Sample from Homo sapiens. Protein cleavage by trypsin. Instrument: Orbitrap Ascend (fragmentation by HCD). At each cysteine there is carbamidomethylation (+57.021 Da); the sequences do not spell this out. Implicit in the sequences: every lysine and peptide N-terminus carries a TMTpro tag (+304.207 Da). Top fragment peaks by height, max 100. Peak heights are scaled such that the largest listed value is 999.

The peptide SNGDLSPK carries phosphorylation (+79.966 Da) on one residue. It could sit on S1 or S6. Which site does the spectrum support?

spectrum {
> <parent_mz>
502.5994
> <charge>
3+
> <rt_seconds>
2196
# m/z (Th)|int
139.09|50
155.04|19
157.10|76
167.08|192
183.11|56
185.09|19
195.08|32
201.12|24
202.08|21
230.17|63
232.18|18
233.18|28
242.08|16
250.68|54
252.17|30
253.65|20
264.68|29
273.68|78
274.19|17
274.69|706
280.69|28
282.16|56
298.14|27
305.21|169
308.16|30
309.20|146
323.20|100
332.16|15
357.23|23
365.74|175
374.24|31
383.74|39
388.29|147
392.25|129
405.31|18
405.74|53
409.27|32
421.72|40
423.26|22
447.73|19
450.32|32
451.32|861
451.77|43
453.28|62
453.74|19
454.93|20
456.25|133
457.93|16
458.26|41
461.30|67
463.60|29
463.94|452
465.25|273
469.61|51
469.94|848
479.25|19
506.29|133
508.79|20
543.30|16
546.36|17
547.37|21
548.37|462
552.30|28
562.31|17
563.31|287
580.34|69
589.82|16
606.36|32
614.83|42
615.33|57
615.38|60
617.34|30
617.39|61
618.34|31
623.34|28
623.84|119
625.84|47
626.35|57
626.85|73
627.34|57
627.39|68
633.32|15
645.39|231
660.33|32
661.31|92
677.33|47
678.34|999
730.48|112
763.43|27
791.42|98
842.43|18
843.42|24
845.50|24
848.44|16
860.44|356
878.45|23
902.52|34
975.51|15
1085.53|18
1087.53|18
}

There is a fit between b2 at 506.29, b3 at 563.31 and b4 at 678.34 and S6, and none between b2 at 506.29, b3 at 563.31 and b4 at 678.34 and S1. Assigned site S6: SNGDLS(+79.97)PK.

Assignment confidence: 99%
What each peak is: b4 (678.34) | y1 (451.32) | precursor-H3PO4^3 (469.94) | y2^2 (274.69) | y2 (548.37) | b6-H3PO4 (860.44) | b3 (563.31) | y4-H3PO4^2 (365.74) | intact tag (305.21) | y3-H3PO4^2 (309.20) | b2 (506.29) | b1 (392.25) | y4-H3PO4 (730.48) | b5 (791.42) | b4-NH3 (661.31) | y3-H3PO4 (617.39) | y6-H3PO4^2 (451.77) | y6-H3PO4 (902.52) | b4-H2O (660.33) | a5 (763.43) | y5-H3PO4 (845.50) | y5-H3PO4^2 (423.26) | y7-H3PO4^2 (508.79)